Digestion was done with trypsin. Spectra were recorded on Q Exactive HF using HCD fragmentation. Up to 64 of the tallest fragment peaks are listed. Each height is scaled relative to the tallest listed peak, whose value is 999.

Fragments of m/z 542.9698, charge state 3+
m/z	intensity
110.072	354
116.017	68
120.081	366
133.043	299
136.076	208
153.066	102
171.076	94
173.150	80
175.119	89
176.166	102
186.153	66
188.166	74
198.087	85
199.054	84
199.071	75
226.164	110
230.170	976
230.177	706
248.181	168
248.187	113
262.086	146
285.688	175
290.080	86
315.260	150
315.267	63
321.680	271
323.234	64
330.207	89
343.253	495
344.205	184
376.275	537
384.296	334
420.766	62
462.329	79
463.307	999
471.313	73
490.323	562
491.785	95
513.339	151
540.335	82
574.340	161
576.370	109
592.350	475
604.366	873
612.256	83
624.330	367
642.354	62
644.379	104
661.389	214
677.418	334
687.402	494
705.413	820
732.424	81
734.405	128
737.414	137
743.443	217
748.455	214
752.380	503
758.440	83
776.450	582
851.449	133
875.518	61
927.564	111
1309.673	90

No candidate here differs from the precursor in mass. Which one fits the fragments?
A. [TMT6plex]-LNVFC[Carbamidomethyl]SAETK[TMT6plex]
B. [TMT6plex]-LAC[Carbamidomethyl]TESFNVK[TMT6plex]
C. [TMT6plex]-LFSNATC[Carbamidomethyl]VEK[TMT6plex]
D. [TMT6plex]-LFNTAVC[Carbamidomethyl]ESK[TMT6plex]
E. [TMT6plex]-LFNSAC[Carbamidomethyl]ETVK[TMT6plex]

Candidate D.

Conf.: 0.99
Labelled peaks:
- 463.307: y2
- 230.170: intact tag
- 604.366: b3
- 705.413: b4
- 776.450: b5
- 490.323: b2
- 376.275: y1
- 752.380: y4
- 343.253: b1
- 687.402: b4-H2O
- 592.350: y3
- 120.081: imm F
- 677.418: a4
- 133.043: imm C(cam)
- 748.455: a5
- 574.340: y3-H2O
- 315.260: a1
- 262.086: internal C[Carbamidomethyl]E-CO
- 851.449: y5
- 576.370: a3
- 290.080: internal C[Carbamidomethyl]E
- 758.440: b5-H2O
- 462.329: a2
- 875.518: b6